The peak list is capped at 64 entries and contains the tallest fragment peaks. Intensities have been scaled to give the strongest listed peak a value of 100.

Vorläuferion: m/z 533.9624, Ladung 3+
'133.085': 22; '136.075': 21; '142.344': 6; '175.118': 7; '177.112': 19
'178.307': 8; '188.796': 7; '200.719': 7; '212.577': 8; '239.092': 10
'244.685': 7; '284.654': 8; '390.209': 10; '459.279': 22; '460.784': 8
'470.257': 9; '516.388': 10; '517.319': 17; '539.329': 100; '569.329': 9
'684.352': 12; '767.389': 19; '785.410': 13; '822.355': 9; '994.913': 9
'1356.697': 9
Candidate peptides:
- [Carbamidomethyl]-LLDAVDTYIPVPAR | speculative
Measured neutral mass: 1598.865 Da
Peak labels: immonium Y (136.075); y1 (175.118); b4 (470.257); y5 (539.329); b5 (569.329); b6 (684.352); b7-H2O (767.389); b7 (785.410)

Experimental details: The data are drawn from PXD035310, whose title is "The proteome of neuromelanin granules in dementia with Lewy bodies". The origin of the sample is Homo sapiens. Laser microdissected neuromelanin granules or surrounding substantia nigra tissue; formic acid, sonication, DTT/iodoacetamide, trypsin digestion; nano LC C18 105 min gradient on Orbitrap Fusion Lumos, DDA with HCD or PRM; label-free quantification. Protein cleavage by trypsin. Mass spectrometer: Orbitrap Fusion Lumos. Fragmentation method: HCD.